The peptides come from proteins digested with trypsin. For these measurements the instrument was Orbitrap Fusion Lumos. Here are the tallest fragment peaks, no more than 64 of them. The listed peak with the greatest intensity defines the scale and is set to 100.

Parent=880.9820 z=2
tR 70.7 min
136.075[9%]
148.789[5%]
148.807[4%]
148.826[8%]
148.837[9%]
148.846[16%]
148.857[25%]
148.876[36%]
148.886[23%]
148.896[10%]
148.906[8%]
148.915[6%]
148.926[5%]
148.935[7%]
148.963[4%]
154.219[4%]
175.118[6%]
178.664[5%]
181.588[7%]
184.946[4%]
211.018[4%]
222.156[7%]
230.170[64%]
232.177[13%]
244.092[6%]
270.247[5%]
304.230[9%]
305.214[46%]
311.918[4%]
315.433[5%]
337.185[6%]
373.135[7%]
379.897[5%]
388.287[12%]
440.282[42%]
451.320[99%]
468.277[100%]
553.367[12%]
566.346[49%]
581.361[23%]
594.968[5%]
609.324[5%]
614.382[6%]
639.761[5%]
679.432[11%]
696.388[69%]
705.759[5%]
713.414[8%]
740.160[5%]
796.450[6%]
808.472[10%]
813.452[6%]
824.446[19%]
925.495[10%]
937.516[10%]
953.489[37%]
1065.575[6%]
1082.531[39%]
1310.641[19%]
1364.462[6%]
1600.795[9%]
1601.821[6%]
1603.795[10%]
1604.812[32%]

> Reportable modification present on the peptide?
Yes, it has a TMTpro tag on the N-terminus, deamidation on N8 and a TMTpro tag on K9.

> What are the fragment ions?
451.320 y1 | 566.346 y2 | 679.432 y3 | 808.472 y4 | 937.516 y5 | 1065.575 y6 | 468.277 b1 | 581.361 b2 | 696.388 b3 | 824.446 b4 | 953.489 b5 | 1082.531 b6 | 1310.641 b8 | 440.282 a1 | 553.367 a2 | 796.450 a4 | 925.495 a5 | 244.092 int DQ | 373.135 int DQE | 136.075 immonium Y | 305.214 whole tag

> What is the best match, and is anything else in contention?
[TMTpro]-YIDQEELN[Deamidated]K[TMTpro]
Probability: 99%

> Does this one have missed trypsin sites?
There are none.

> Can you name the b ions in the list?
b1, b2, b3, b4, b5, b6 and b8.

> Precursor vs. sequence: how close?
Against the calculated m/z of 880.9817, the error is +0.3 ppm.